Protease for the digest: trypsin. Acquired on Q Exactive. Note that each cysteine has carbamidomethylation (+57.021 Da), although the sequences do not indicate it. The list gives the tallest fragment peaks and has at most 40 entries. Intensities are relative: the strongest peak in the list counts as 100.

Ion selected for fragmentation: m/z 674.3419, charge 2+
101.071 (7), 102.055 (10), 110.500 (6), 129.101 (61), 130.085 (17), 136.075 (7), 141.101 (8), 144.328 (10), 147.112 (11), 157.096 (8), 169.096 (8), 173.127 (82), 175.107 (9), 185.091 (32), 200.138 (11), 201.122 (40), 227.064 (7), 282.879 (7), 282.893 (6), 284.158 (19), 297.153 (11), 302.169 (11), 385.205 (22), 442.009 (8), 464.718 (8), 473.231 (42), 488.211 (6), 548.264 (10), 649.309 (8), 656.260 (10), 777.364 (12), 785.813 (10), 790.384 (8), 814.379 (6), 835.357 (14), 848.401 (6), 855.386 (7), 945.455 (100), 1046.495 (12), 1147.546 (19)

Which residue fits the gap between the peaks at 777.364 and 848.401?
gap=71.037; residue=alanine (A); residue mass=71.037

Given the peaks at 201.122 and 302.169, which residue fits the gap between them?
Difference 101.047, in line with threonine (T) (residue mass 101.048).

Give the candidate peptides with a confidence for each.
SITTPAQTENSAK
Chance of being right: 99%

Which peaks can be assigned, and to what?
101.071 -> immonium Q | 102.055 -> immonium E | 129.101 -> y1-H2O+ | 130.085 -> y1-NH3+ | 141.101 -> internal PA-CO | 147.112 -> y1+ | 169.096 -> internal PA | 173.127 -> a2+ | 200.138 -> y2-H2O+ | 201.122 -> b2+ | 284.158 -> b3-H2O+ | 297.153 -> internal PAQ | 302.169 -> b3+ | 385.205 -> b4-H2O+ | 464.718 -> y9-NH3++ | 473.231 -> y9++ | 548.264 -> y5+ | 649.309 -> y6+ | 777.364 -> y7+ | 848.401 -> y8+ | 945.455 -> y9+ | 1046.495 -> y10+ | 1147.546 -> y11+

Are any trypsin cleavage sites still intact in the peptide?
No.